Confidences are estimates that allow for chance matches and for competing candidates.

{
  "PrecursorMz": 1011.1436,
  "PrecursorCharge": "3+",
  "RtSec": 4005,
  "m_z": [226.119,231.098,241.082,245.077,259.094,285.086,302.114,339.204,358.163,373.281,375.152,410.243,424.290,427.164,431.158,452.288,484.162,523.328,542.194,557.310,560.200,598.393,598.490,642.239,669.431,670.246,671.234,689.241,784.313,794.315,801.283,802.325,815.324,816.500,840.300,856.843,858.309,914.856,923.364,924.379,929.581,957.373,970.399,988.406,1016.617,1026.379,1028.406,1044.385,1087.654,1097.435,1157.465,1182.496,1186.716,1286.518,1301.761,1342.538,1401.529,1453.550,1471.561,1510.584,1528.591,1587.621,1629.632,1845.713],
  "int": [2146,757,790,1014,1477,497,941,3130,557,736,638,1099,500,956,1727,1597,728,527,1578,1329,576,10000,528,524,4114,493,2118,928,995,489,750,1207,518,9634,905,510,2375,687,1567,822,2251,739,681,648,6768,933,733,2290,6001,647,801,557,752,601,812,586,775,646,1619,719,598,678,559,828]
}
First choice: EEWDELWGHC[+57.0215]EGTTDVASIFAPQLIK
Posterior probability: 0.99
Mods: carbamidomethylation on C10; Elemental formula: C136H199N33O44S; Theoretical neutral mass: 3030.4069 Da; Error: +0.7 ppm; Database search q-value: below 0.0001; Source protein: NAD dependent epimerase/dehydratase (FUG_LOCUS170334, A0A4E9E6S6); Protein positions: 77-102; Protein's organism: Gibberella zeae; Neutral mass: 3030.409 Da
Ions assigned: 226.119 -> internal PQ, 231.098 -> a2, 241.082 -> b2-18, 245.077 -> internal DE, 259.094 -> b2, 302.114 -> internal WD, 339.204 -> internal PQL, 358.163 -> internal DEL, 373.281 -> y3, 375.152 -> internal GTTD, 410.243 -> internal APQL, 427.164 -> b3-18, 431.158 -> internal EWD, 452.288 -> internal PQLI, 484.162 -> internal GHC[+57.0215]E, 542.194 -> b4-18, 560.200 -> b4, 598.393 -> y5, 669.431 -> y6, 671.234 -> b5-18, 689.241 -> b5, 784.313 -> b6-18, 802.325 -> b6, 815.324 -> b13(2+), 816.500 -> y7, 856.843 -> b14-18(2+), 923.364 -> b15(2+), 929.581 -> y8, 970.399 -> b7-18, 988.406 -> b7, 1016.617 -> y9, 1087.654 -> y10, 1182.496 -> b9, 1186.716 -> y11, 1301.761 -> y12, 1342.538 -> b10, 1453.550 -> b11-18, 1471.561 -> b11, 1510.584 -> b12-18, 1528.591 -> b12, 1629.632 -> b13, 1845.713 -> b15

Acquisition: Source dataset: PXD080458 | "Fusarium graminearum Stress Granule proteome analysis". The sample originates from Fusarium graminearum. Conditions of this sample: extract: stress granule-enriched fraction. Proteolytic enzyme: trypsin. Mass spectrometer: Q Exactive.